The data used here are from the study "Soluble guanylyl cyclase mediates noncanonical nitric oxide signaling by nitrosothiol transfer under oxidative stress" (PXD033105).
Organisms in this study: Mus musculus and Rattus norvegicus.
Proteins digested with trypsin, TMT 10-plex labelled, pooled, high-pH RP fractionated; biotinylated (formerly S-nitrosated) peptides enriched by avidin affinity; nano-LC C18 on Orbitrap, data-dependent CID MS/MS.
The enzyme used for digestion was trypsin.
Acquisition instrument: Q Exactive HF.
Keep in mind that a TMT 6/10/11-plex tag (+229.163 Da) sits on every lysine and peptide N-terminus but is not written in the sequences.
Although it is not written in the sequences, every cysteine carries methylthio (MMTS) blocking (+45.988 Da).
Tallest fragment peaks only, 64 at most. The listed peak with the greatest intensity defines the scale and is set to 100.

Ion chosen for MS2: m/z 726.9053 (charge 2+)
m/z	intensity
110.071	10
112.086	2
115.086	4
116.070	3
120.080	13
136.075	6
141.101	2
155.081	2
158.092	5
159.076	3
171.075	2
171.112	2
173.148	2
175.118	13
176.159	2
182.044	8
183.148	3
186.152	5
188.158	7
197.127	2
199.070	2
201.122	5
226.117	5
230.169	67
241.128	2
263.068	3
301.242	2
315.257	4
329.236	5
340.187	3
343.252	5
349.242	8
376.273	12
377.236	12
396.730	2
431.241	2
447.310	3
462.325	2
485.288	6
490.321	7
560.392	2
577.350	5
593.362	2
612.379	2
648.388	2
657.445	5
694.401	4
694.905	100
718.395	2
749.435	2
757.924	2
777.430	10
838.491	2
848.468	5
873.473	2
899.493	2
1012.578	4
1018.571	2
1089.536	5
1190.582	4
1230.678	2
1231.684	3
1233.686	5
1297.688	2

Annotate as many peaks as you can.
175.118 (y1 +R), 377.236 (b1 +F), 490.321 (b2 +L), 577.350 (b3 +S), 648.388 (b4 +A), 777.430 (b5 +E), 848.468 (b6 +A), 1018.571 (b8 +IG), 158.092 (y1-NH3), 612.379 (y6-CH4SO), 899.493 (y9-CH4SO), 1012.578 (y10-CH4SO), 349.242 (a1), 462.325 (a2), 749.435 (a5), 694.905 (precursor-CH4SO++), 718.395 (precursor-NH3++), 112.086 (imm(R-NH3)), 120.080 (imm(F)), 230.169 (intact tag)

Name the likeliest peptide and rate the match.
{"FLSAEAIGIM[+15.9949]R": "99%"}

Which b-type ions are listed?
b1, b2, b3, b4, b5, b6 and b8.

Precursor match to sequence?
With a calculated m/z of 726.9077, the error comes to -3.4 ppm.